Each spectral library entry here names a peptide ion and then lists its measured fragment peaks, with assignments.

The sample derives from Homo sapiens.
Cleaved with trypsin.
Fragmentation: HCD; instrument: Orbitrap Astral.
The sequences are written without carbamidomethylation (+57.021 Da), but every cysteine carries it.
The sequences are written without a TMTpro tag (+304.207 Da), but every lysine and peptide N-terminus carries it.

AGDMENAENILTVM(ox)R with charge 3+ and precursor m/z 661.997
[110.0707 28]
[136.0764 13]
[157.1332 9]
[175.1213 10] y1+
[183.1131 9]
[230.1693 18]
[305.2166 14] whole tag
[323.2244 11]
[339.1671 12]
[364.6865 11]
[406.2609 9]
[412.1986 10]
[417.1479 9]
[419.2527 10]
[421.2213 8] y3+
[451.3181 22]
[453.1616 11]
[460.7633 10]
[477.3020 10]
[489.2227 9]
[505.2915 8]
[525.6939 9]
[533.3396 11]
[541.2937 11]
[548.3035 35] b3+
[549.2834 100]
[561.3074 11]
[571.3531 29]
[586.9026 13]
[605.3436 10]
[616.2960 9]
[634.3835 16]
[635.3592 10] y5+
[652.8177 13]
[656.6537 22]
[659.3706 21]
[675.3802 9]
[679.3455 32] b4+
[684.4341 11]
[700.3892 11]
[704.7516 23]
[720.9080 9]
[724.8299 10]
[756.4021 12]
[798.4850 18] y7-CH4SO+
[800.2141 18]
[803.3919 12]
[808.3838 25] b5+
[809.1251 18]
[825.4448 10]
[843.5101 9]
[845.4690 15] y7-NH3+
[849.4626 9]
[914.2096 19]
[922.4198 19] b6+
[944.4990 9]
[994.4601 9]
[1011.4125 12]
[1043.0558 13]
[1120.1084 11]
[1172.6182 9]
[1343.6451 9]
[1663.7684 8]
[1731.9313 10]
Conf.: confident